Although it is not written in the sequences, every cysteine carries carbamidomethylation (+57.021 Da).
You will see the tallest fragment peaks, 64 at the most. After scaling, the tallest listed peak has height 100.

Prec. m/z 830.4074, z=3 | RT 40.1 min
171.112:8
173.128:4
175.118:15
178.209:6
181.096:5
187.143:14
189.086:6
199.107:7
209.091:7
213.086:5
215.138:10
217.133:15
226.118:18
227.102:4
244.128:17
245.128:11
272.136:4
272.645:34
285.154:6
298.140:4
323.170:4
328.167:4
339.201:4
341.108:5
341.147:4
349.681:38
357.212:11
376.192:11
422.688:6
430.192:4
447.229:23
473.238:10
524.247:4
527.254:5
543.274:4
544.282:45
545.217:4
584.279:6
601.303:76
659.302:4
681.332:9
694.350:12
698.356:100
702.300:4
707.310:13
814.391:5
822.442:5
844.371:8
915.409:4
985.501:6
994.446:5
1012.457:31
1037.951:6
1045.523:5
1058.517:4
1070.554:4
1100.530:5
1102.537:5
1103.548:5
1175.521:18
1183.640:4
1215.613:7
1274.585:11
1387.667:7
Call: DKIMTLADDVIVYPAHGAGSACGK - high
Modifications: only the fixed ones; Molecular formula: C107H173N29O35S2; Share of listed intensity explained: 23%; Cleavages seen: 9 of 23; Protein: Beta-lactamase domain protein (Fjoh_4881, A5FA92); Position in protein: 167-190; Organism: Flavobacterium johnsoniae; Neutral mass: 2488.200 Da; Stretches of unproven order: D1-K2, M4-V10, G17-K24
Labelled peaks: 226.118 -> b2-H2O; 227.102 -> b2-NH3; 244.128 -> b2; 339.201 -> b3-H2O; 357.212 -> b3; 422.688 -> y9++; 707.310 -> y8; 844.371 -> y9; 915.409 -> y10; 994.446 -> y11-H2O; 1012.457 -> y11; 1102.537 -> b10; 1103.548 -> b10 M+1; 1175.521 -> y12; 1215.613 -> b11; 1274.585 -> y13; 1387.667 -> y14

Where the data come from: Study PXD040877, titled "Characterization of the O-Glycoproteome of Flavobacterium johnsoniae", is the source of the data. The sample was obtained from Flavobacterium johnsoniae UW101. Recorded for this sample: strain: UW101; extract: SDS-PAGE gel bands, trypsin digest. The sample was digested using trypsin. The data come from Orbitrap Fusion Lumos.